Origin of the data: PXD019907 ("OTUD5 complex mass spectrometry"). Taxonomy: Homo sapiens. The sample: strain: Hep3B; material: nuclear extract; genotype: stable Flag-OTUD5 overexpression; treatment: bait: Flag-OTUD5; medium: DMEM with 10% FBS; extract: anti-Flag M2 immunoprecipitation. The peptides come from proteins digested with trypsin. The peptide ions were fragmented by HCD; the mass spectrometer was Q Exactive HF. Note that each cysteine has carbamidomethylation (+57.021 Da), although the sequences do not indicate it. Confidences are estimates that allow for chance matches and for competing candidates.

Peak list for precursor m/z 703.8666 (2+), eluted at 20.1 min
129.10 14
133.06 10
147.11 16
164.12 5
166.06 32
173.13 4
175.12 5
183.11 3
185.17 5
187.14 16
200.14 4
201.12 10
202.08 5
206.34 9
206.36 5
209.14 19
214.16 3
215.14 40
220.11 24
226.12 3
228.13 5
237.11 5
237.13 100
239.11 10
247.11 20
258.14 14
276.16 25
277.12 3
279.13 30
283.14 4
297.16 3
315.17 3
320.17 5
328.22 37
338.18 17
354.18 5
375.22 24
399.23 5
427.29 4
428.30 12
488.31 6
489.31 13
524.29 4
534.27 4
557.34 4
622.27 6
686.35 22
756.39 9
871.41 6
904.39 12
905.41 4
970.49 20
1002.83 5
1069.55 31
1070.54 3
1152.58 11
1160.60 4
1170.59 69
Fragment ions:
mz,ion
247.11,y2 +PM
756.39,y6
871.41,y7 +D
970.49,y8 +V
1069.55,y9 +V
1170.59,y10 +T
237.13,b2 +VH
338.18,b3 +T
1160.60,b10
1152.58,y10-H2O
320.17,b3-H2O
209.14,a2
354.18,int PQQ
Rank 1: VHTVVDRPQQPM (99%)
Modifications: none | Chemical formula: C60H99N19O18S | Precursor mass error: +3.6 ppm | Observed mass: 1405.719 Da | Termini: one end was not made by the enzyme | Order not shown by the fragments: V1-H2, R7-Q10, P11-M12